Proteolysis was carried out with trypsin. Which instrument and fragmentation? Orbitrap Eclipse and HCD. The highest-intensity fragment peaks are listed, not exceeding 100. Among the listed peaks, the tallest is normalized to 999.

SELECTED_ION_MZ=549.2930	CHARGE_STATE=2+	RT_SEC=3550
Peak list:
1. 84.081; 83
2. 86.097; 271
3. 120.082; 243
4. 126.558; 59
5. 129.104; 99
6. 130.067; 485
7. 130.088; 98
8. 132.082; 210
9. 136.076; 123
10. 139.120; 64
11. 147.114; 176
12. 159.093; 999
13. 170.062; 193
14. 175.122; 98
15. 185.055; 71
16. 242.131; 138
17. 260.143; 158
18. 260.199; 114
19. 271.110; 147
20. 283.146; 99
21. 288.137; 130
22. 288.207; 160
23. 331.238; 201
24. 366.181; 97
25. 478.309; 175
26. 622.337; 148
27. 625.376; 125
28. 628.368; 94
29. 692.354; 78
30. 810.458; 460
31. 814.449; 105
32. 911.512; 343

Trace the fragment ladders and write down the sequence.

A precursor at m/z 549.2930 with charge 2+ means a neutral mass of 1096.571 Da.

y ions: C-terminus first, starting mass water plus a proton (19.018):
y1 147.114: +128.096 = K
y2 260.199: +113.085 = L/I
y3 331.238: +71.039 = A
y4 478.309: +147.071 = F
y5 625.376: +147.067 = F
y7 810.458: +185.082 = possibly A + N, or G + Q
y8 911.512: +101.054 = T
From the last y ion to the whole peptide (MH+): 186.07 = W

Result: WT(185.082 Da)FFALK, incomplete where a mass is shown. Each L may be isoleucine.

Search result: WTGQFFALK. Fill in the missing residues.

- GQ: calculated 185.080, observed 185.082
Calculated mass 1096.571 Da; observed 1096.571 Da.

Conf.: secure
Marked peaks:
84.081,K-NH3 immonium
86.097,L/I immonium
120.082,F immonium
129.104,y1-H2O
130.088,y1-NH3
147.114,y1
159.093,W immonium
260.143,a2
260.199,y2
288.137,b2
331.238,y3
478.309,y4
625.376,y5
810.458,y7
911.512,y8